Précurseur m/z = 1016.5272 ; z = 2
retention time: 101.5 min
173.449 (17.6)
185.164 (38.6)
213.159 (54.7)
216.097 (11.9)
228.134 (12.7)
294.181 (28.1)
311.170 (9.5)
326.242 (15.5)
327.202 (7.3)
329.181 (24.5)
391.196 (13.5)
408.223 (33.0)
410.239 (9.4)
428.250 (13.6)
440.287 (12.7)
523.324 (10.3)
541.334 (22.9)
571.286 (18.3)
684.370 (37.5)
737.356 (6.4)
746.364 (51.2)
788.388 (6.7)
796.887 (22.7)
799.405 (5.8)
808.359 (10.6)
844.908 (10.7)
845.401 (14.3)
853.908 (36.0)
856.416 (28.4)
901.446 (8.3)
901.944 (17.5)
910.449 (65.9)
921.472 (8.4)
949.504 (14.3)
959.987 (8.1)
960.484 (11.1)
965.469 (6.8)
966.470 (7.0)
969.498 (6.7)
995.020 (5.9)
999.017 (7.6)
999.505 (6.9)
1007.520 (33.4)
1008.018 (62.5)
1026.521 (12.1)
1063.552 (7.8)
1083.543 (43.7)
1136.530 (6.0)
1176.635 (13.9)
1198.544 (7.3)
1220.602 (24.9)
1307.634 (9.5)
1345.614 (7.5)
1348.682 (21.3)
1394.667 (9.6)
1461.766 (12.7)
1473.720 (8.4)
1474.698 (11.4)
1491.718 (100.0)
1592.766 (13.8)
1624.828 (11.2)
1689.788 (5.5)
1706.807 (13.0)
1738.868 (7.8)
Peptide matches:
1. IVINTPSSHGGIGDLYNFK (confidence 99%)
Error: -1.3 ppm; Intensity explained: 91%; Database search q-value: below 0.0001
Peaks accounted for:
173.449 (17.6) [unknown]
185.164 (38.6) [a2]
213.159 (54.7) [b2]
216.097 (11.9) [int NT]
228.134 (12.7) [int IN]
294.181 (28.1) [y2]
311.170 (9.5) [int INT-H2O]
326.242 (15.5) [b3]
327.202 (7.3) [int VIN]
329.181 (24.5) [int INT]
391.196 (13.5) [y3-NH3]
408.223 (33.0) [y3]
410.239 (9.4) [unknown]
428.250 (13.6) [int VINT]
440.287 (12.7) [b4]
523.324 (10.3) [b5-H2O]
541.334 (22.9) [b5]
571.286 (18.3) [y4]
684.370 (37.5) [y5]
737.356 (6.4) [y14-H2O^2]
746.364 (51.2) [y14^2]
788.388 (6.7) [unknown]
796.887 (22.7) [y15^2]
799.405 (5.8) [unknown]
808.359 (10.6) [unknown]
844.908 (10.7) [y16-H2O^2]
845.401 (14.3) [y16-NH3^2]
853.908 (36.0) [y16^2]
856.416 (28.4) [y7]
901.446 (8.3) [y17-H2O^2]
901.944 (17.5) [y17-NH3^2]
910.449 (65.9) [y17^2]
921.472 (8.4) [unknown]
949.504 (14.3) [b9]
959.987 (8.1) [y18^2]
960.484 (11.1) [y18^2 M+1]
965.469 (6.8) [unknown]
966.470 (7.0) [unknown]
969.498 (6.7) [y8]
995.020 (5.9) [unknown]
999.017 (7.6) [unknown]
999.505 (6.9) [unknown]
1007.520 (33.4) [p-H2O^2]
1008.018 (62.5) [p-NH3^2]
1026.521 (12.1) [y9]
1063.552 (7.8) [b11]
1083.543 (43.7) [y10]
1136.530 (6.0) [unknown]
1176.635 (13.9) [b12]
1198.544 (7.3) [unknown]
1220.602 (24.9) [y11]
1307.634 (9.5) [y12]
1345.614 (7.5) [unknown]
1348.682 (21.3) [b14]
1394.667 (9.6) [y13]
1461.766 (12.7) [b15]
1473.720 (8.4) [y14-H2O]
1474.698 (11.4) [y14-NH3]
1491.718 (100.0) [y14]
1592.766 (13.8) [y15]
1624.828 (11.2) [b16]
1689.788 (5.5) [y16-NH3]
1706.807 (13.0) [y16]
1738.868 (7.8) [b17]

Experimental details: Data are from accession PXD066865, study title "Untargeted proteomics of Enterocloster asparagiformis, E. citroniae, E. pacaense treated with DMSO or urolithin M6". The sample: material: cell lysate; treatment: vehicle (DMSO); time: 4 h. For digestion, trypsin was used. MS/MS acquired on Orbitrap Fusion.